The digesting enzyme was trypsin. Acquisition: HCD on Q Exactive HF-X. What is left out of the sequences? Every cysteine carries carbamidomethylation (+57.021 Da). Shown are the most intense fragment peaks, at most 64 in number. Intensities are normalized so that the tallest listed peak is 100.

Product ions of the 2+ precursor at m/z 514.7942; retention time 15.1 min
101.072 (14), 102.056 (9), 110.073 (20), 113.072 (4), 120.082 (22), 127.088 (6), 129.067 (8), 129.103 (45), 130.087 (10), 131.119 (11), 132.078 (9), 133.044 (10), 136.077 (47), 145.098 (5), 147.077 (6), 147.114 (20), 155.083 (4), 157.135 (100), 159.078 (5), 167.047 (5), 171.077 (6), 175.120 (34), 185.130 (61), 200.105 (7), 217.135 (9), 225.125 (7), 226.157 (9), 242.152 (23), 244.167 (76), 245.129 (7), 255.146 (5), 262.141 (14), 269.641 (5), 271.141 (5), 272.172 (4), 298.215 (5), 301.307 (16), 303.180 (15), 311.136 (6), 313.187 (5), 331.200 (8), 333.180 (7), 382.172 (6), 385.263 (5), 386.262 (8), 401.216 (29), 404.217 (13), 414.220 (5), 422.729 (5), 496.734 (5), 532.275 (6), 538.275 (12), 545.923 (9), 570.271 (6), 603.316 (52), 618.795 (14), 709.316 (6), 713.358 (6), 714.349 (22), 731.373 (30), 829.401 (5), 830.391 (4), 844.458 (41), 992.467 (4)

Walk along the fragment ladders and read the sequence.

Neutral mass 1027.574 Da (precursor m/z 514.7942, 2+).

y series, read from the C-terminus, beginning at water plus a proton (19.018):
y1 147.114: +128.096 = K
y2 262.141: +115.027 = D
y3 333.180: +71.039 = A
y4 404.217: +71.037 = A
y5 532.275: +128.058 = Q
y6 603.316: +71.041 = A
y7 731.373: +128.057 = Q
y8 844.458: +113.085 = L/I
Last y ion to MH+: 184.12 = a gap (could be A + L/I, in either order)

b ladder as read from the N-terminus, with a proton (1.007) as the base:
b2 185.130: +184.123 = a gap (could be A + L/I, in either order)
b3 298.215: +113.085 = L/I

Reading, N- to C-terminus: [gap 184.123]LQAQAADK (unresolved stretches are given as masses). L = Leu or Ile.

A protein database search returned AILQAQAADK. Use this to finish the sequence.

184.123 Da is AI, whose residues add up to 184.121.
Whole peptide: calculated 1027.566 Da, measured 1027.574.

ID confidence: high
Fragment matches: [(157.14, "a2"), (185.13, "b2"), (603.32, "y6"), (129.10, "y1-H2O"), (844.46, "y8"), (731.37, "y7"), (242.15, "int. LQ"), (714.35, "y7-NH3"), (147.11, "y1"), (262.14, "y2"), (101.07, "immonium Q"), (404.22, "y4"), (130.09, "y1-NH3"), (333.18, "y3"), (200.11, "int. QA"), (532.28, "y5"), (713.36, "y7-H2O"), (298.22, "b3"), (422.73, "y8^2+"), (414.22, "y8-NH3^2+"), (271.14, "int. AQA"), (313.19, "int. LQA")]